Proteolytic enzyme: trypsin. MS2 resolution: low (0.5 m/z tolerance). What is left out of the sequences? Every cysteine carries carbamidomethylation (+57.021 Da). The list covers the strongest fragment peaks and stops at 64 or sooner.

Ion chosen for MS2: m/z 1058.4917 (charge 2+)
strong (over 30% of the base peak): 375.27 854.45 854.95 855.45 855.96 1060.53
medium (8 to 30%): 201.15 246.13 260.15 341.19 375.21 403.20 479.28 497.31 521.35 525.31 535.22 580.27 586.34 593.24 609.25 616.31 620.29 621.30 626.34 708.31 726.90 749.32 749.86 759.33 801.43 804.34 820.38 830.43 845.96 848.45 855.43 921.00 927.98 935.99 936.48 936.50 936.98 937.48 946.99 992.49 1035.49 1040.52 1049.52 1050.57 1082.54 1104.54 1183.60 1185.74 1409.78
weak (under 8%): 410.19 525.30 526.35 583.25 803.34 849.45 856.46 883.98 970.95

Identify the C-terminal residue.
K, lysine.

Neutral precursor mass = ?
2114.969 Da, calculated as (m/z − 1.00728) × 2.

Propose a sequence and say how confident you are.
1. MNYPGGEALTSFNDMIVEK | 99%

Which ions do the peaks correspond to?
854.45 → y16++
375.27 → y3
620.29 → b6
1082.54 → y9
935.99 → y17++
1183.60 → y10
820.38 → b8
1049.52 → precursor-H2O++
749.32 → b7
848.45 → y7
246.13 → b2
1104.54 → b11-NH3
830.43 → y7-H2O
535.22 → a5
803.34 → b8-NH3
583.25 → y10-H2O++

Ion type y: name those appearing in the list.
y3, y7, y9, y10, y16 and y17.

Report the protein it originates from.
Dol-P-Man:Man(7)GlcNAc(2)-PP-Dol alpha-1,6-mannosyltransferase (ALG12, P53730), residues 389 to 407.